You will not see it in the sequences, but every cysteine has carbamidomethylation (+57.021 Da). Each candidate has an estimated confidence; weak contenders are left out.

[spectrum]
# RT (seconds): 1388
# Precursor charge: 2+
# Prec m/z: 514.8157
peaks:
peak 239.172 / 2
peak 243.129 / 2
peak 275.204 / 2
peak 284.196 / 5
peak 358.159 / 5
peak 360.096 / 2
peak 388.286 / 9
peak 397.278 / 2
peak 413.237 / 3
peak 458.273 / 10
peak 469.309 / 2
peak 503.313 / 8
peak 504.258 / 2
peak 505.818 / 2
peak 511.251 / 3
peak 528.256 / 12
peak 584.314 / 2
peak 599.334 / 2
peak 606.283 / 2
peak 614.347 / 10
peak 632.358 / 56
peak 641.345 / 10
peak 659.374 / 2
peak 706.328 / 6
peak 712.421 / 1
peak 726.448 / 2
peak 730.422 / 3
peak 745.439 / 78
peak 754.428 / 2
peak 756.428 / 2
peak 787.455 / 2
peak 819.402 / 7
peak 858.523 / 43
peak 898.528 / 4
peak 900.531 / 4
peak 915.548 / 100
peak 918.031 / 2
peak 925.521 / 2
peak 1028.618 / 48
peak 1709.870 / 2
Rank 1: LGLLEDIKK
Reliability: firm
Modifications: none
Formula: C47H85N11O14
Mass error: -10.6 ppm
Bond coverage: 7 of 8
From protein: Uncharacterized protein (PDIGIT_LOCUS198, A0A9W4XCX9)
Residues: 113-121
Protein's organism: Periconia digitata
Residues whose order the peaks leave open: none
Fragment ions: 915.548 -> y8+; 745.439 -> y6+; 632.358 -> y5+; 858.523 -> y7+; 458.273 -> y8++; 641.345 -> b6+; 614.347 -> y5-H2O+; 388.286 -> y3+; 503.313 -> y4+; 358.159 -> int. LED; 284.196 -> b3+; 898.528 -> y8-NH3+; 413.237 -> int. GLLE; 505.818 -> prec-H2O++; 397.278 -> b4+; 275.204 -> y2+; 754.428 -> b7+

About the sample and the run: Origin (species): Periconia digitata. Experimental condition: strain: Y3 (CNCM I-4278); material: mycelium. Protein digestion was performed with trypsin. Acquisition instrument: timsTOF Pro.